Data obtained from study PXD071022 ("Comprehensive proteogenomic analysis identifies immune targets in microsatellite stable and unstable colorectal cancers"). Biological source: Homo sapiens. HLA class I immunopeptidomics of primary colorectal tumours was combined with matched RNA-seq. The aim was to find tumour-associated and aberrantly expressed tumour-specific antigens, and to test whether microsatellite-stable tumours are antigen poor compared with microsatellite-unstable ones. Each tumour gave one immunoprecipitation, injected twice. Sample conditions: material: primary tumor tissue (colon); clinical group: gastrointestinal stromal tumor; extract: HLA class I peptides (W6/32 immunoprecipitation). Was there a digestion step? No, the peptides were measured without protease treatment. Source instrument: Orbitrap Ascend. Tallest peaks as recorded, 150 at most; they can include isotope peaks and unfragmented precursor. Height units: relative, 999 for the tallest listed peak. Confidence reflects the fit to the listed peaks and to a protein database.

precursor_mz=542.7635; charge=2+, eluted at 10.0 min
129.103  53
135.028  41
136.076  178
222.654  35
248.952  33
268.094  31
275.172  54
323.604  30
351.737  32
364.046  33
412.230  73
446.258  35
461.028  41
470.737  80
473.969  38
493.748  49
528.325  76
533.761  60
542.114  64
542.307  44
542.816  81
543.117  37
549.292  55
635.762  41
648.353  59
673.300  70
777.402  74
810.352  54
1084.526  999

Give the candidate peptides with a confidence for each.
SGYEVHHQK
Match probability: 99%
Other candidates: -

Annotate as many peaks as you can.
parent at 1084.526, Imm-Y at 136.076, y7++ at 470.737, y6 at 777.402, y3 at 412.230, b6 at 673.300, parent-H2O++ at 533.761, y5 at 648.353, y4 at 549.292, y2 at 275.172, b7 at 810.352, y1-H2O at 129.103

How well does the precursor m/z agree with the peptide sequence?
Expected m/z 542.7622; deviation +2.5 ppm.

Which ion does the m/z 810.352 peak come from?
For m/z 810.352, the assignment is b7: the first 7 residues (SGYEVHH), charge 1+.

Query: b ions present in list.
b6 and b7.

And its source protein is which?
Amyloid-beta precursor protein (APP, P05067), residues 679 to 687.